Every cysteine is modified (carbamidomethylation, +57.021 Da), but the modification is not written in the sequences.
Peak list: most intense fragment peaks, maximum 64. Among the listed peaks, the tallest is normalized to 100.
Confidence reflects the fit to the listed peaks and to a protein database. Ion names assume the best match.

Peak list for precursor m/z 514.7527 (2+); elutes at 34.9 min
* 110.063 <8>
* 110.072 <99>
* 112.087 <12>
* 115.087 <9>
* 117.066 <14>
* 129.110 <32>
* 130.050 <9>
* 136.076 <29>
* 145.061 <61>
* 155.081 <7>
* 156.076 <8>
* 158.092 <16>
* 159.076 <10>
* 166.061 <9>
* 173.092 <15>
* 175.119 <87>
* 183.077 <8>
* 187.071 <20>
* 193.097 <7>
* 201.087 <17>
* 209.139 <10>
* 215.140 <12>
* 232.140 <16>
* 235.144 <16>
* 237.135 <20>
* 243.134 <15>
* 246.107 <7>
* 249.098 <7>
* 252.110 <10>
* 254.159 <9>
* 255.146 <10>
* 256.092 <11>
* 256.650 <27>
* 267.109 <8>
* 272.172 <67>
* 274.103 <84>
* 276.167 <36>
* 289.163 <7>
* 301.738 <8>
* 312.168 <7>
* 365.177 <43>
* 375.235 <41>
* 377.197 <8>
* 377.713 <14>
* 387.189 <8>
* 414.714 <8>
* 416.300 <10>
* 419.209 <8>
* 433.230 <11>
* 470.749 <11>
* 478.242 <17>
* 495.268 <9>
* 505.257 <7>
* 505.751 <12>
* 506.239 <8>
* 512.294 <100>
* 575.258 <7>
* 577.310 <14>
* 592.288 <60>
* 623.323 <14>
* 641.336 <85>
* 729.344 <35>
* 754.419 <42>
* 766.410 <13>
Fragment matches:
mz,ion
175.119,y1 +R
377.197,y3 +AM
478.242,y4 +T
592.288,y5 +N
729.344,y6 +H
365.177,y6²⁺
414.714,y7²⁺ +V
201.087,b2 +EA
158.092,y1-NH3
575.258,y5-NH3
183.077,b2-H2O
419.209,b4-H2O
173.092,a2
505.751,precursor-H2O²⁺
506.239,precursor-NH3²⁺
110.072,Imm-H
112.087,Imm-R-NH3
Call: EAVHNTAMR (confidence 99%)
Formula: C41H69N15O14S | Error: +3.8 ppm | Intensity explained: 32% | Bond coverage: 6 of 8 | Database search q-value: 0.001 | Protein: NCK-interacting protein with SH3 domain (NCKIPSD, Q9NZQ3) | Observed mass: 1027.491 Da | Termini: one end was not made by the enzyme | Residues whose order the peaks leave open: E1-A2, A7-M8

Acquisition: Source organism: Homo sapiens. Experimental condition: material: brain tissue, entorhinal cortex; clinical group: Alzheimer's disease (Braak stage III-IV); extract: NAS-d3 chemical acetylation, unenriched peptides (global proteome and acetylome). Enzyme: trypsin. MS2 spectra: HCD, acquired on Q Exactive HF.